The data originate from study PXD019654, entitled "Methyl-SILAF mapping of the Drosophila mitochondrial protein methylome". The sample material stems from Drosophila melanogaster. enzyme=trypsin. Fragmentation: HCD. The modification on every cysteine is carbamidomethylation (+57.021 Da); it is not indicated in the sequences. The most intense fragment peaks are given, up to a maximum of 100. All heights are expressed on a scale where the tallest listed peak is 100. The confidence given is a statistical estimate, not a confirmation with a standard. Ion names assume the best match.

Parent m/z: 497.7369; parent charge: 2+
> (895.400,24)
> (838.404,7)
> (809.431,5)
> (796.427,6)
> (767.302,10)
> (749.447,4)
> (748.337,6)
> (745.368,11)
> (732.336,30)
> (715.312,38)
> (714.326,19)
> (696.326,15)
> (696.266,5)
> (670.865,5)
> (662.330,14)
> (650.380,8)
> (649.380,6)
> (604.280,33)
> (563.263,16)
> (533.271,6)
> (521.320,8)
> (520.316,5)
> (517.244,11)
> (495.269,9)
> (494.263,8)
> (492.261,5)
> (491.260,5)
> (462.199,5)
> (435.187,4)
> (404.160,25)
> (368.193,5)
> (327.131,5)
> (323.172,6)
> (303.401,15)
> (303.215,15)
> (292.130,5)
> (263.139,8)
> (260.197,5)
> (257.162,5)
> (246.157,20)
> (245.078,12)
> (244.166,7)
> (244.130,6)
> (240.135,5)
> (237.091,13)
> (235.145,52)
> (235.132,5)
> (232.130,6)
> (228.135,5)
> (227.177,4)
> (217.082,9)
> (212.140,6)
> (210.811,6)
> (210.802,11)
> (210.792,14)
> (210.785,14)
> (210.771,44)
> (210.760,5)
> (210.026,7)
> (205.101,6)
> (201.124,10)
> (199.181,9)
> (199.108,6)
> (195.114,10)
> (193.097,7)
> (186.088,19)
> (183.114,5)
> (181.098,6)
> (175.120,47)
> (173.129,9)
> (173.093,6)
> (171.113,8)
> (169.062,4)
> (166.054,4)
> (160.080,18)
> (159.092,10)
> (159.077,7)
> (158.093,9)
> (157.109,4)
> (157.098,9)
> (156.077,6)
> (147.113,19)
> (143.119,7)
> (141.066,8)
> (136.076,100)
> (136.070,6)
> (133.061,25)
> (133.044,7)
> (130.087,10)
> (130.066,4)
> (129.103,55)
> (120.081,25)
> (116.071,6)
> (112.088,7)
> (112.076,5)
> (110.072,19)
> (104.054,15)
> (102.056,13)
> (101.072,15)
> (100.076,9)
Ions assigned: 147.113 y1 +K; 244.130 y2 +D(-18.01); 404.160 y3 +C; 517.244 y4 +L; 604.280 y5 +S; 732.336 y6 +Q; 895.400 y7 +Y; 263.139 b2 +VY; 129.103 y1-H2O; 130.087 y1-NH3; 714.326 y6-H2O; 715.312 y6-NH3; 235.145 a2; 101.072 Imm-Q; 133.044 Imm-C(cam); 136.076 Imm-Y
Assignment: VYQSLCD(-18.01)K
Probability correct: 0.90
Formula: C43H67N11O14S
Calculated mass: 993.4590 Da
Error: +0.3 ppm
Matched intensity: 36%
Bonds covered: 7 of 7
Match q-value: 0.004